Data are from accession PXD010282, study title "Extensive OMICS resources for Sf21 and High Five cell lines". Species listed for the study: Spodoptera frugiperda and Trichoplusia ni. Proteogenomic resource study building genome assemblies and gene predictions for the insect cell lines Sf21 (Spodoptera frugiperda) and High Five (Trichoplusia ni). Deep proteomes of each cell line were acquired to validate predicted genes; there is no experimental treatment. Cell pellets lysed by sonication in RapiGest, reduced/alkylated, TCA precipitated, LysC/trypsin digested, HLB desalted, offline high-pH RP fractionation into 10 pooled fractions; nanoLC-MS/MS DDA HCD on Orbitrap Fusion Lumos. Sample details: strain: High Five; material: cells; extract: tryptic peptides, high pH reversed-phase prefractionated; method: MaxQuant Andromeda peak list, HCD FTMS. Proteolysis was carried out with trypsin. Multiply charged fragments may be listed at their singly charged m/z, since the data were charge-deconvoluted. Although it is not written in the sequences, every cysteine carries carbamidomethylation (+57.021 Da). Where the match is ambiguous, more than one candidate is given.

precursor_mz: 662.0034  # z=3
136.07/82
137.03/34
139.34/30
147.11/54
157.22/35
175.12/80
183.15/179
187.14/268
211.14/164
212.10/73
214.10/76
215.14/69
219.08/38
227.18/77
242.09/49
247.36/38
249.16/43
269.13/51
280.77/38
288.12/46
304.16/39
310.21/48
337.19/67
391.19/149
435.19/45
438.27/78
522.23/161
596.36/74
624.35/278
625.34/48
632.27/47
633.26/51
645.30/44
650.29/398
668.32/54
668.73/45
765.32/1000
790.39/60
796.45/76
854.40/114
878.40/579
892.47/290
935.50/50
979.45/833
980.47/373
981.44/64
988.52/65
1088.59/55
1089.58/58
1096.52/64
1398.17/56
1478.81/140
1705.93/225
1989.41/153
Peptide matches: {"PIVQWPNGITIDQMSER": 0.99}
Modifications: none; Elemental formula: C87H138N24O27S; Calculated monoisotopic mass: 1982.9884 Da; Mass error: -0.0 ppm; Backbone bonds with an ion: 13 of 16; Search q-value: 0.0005
Interpreted peaks: y1 = 175.12, y2 = 304.16, y3 = 391.19, y4 = 522.23, y5 = 650.29, y6 = 765.32, y7 = 878.40, y8 = 979.45, b2 = 211.14, b3 = 310.21, b4 = 438.27, b5 = 624.35, b8 = 892.47, y5-NH3 = 633.26, b9-NH3 = 988.52, b10-H2O = 1088.59, b10-NH3 = 1089.58, a2 = 183.15, a5 = 596.36, int(IT-CO) = 187.14, int(PN) = 212.10, int(IT) = 215.14, int(PNG) = 269.13